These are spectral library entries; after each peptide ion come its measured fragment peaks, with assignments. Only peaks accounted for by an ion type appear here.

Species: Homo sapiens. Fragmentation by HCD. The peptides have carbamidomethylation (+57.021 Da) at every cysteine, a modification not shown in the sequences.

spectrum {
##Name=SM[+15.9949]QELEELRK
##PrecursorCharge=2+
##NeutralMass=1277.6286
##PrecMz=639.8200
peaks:
129.10   15 = y1-H2O,
130.09   3 = y1-NH3,
147.11   5 = y1,
171.08   17 = b2-CH4SO,
215.14   6 = int. EL-CO,
235.07   33 = b2,
243.13   6 = int. EL,
258.11   7 = int. QE,
276.10   4 = int. M[+15.9949]Q,
299.14   5 = b3-CH4SO,
303.21   13 = y2,
363.13   12 = b3,
416.30   17 = y3,
428.18   4 = b4-CH4SO,
492.18   7 = b4,
513.78   5 = y8-H2O(2+),
514.28   24 = y8-NH3(2+),
522.79   16 = y8(2+),
545.34   20 = y4,
596.31   7 = y9(2+),
607.82   100 = parent-CH4SO(2+),
630.82   5 = parent-H2O(2+),
674.38   40 = y5,
787.46   51 = y6,
916.50   33 = y7,
1026.55   5 = y8-H2O,
1027.54   19 = y8-NH3,
1044.57   56 = y8
}
Chance of being right: 0.99

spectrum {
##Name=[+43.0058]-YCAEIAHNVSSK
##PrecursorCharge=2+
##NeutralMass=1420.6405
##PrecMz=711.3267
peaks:
147.11   12 = y1,
179.08   27 = a1,
204.08   8 = int. CA-CO,
207.08   14 = b1,
232.07   9 = int. CA,
234.14   23 = y2,
252.11   8 = int. HN,
321.18   37 = y3,
323.15   7 = int. AHN,
361.12   32 = int. CAE,
367.11   49 = b2,
420.24   9 = y4,
422.21   7 = int. AHNV,
438.14   30 = b3,
483.75   6 = y9-H2O(2+),
528.28   16 = y10(2+),
534.29   31 = y5,
567.19   32 = b4,
599.29   7 = y11-H2O(2+),
599.79   9 = y11-H2O(2+) 13C,
608.29   56 = y11(2+),
653.34   6 = y6-H2O,
671.35   58 = y6,
680.26   7 = b5,
702.32   8 = parent-H2O(2+),
702.81   27 = parent-NH3(2+),
724.37   5 = y7-H2O,
742.38   100 = y7,
855.47   66 = y8,
966.51   10 = y9-H2O,
967.49   6 = y9-NH3,
984.51   61 = y9,
1002.40   12 = b8,
1037.53   7 = y10-H2O,
1055.55   81 = y10,
1101.48   12 = b9,
1188.51   7 = b10,
1215.58   23 = y11
}
Chance of being right: 0.99